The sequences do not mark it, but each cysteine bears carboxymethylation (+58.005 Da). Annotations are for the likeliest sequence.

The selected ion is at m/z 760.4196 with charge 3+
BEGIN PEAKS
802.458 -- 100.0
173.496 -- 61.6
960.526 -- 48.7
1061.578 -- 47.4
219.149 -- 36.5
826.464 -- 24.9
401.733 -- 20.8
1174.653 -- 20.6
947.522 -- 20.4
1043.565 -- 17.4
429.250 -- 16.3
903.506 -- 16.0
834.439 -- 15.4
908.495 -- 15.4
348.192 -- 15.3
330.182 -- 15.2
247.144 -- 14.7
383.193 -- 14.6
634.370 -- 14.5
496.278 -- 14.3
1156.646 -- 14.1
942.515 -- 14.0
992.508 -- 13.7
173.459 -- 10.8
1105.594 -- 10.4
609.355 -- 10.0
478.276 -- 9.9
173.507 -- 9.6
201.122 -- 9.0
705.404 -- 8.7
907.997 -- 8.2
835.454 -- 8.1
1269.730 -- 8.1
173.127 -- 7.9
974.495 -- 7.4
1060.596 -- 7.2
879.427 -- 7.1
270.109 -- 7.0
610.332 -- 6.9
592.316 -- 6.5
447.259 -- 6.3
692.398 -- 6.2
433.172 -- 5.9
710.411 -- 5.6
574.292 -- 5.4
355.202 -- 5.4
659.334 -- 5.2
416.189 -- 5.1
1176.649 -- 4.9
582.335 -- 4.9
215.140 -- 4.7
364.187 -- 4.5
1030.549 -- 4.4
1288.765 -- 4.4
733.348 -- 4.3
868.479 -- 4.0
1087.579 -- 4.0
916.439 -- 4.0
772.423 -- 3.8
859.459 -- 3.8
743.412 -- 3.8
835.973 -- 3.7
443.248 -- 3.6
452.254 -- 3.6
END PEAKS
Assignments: internal-VT-28 = 173.127, internal-VT = 201.122, internal-LT = 215.140, a2 = 219.149, b2 = 247.144, internal-PGD = 270.109, b3-18 = 330.182, b3 = 348.192, internal-TVY = 364.187, internal-PGDI = 383.193, y8(2+) = 401.733, b4-18 = 429.250, internal-YPGD = 433.172, y9-18(2+) = 443.248, b4 = 447.259, y9(2+) = 452.254, y4 = 478.276, internal-PGDII = 496.278, b5-18 = 592.316, b5 = 610.332, y6 = 634.370, y14-17(2+) = 692.398, y7 = 705.404, y8 = 802.458, y17-18(2+) = 826.464, b8 = 879.427, y9 = 903.506, y18-18(2+) = 907.997, y18-17(2+) = 908.495, y10-18 = 942.515, y10 = 960.526, b9-18 = 974.495, b9 = 992.508, y11-18 = 1043.565, y11 = 1061.578, b10-18 = 1087.579, b10 = 1105.594, y12-18 = 1156.646, y12 = 1174.653, y13-18 = 1269.730
Suggested sequence: FVTVYPGDIILTGTPAGVGVFR 0.99
Modified residues: none | Elemental formula: C108H167N25O29 | Share of listed intensity explained: 74% | Cleavages seen: 14 of 21 | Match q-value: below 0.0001 | Precursor neutral mass: 2278.237 Da | Residues whose order the peaks leave open: F1-V2, P6-D8, G17-V18, G19-R22

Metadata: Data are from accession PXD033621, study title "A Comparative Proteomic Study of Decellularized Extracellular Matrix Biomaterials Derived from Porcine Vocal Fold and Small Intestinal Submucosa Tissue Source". Species: Sus scrofa. Sample conditions: material: vocal fold; treatment: native (not decellularized). Protease for the digest: trypsin. Source instrument: Orbitrap Fusion.